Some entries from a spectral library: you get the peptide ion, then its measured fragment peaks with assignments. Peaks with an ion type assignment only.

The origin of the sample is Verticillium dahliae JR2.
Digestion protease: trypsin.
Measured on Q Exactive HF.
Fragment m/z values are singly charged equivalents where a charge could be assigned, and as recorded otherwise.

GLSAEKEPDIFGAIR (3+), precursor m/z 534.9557
120.081|67 = imm(F)
131.082|13 = SA-CO internal
143.118|97 = a2+
159.076|14 = SA internal
171.113|30 = b2+
173.129|56 = LS-CO internal
175.119|28 = y1+
201.123|17 = LS internal
213.086|11 = PD internal
240.134|41 = b3-H2O+
258.145|21 = b3+
271.177|4 = y2-NH3+
288.119|4 = SAE internal
288.201|4 = y2+
311.171|5 = b4-H2O+
329.181|4 = b4+
355.199|11 = KEP internal
359.239|6 = y3+
369.174|4 = EKE-H2O internal
387.188|4 = EKE internal
399.233|4 = y4-NH3+
416.263|94 = y4+
458.224|5 = b5+
470.225|4 = KEPD internal
563.330|88 = y5+
676.418|30 = y6+
697.357|7 = b7-H2O+
715.361|7 = b7+
791.441|4 = y7+
888.493|100 = y8+
927.437|21 = b9+
1017.533|27 = y9+
1040.526|4 = b10+
Est. probability: 99%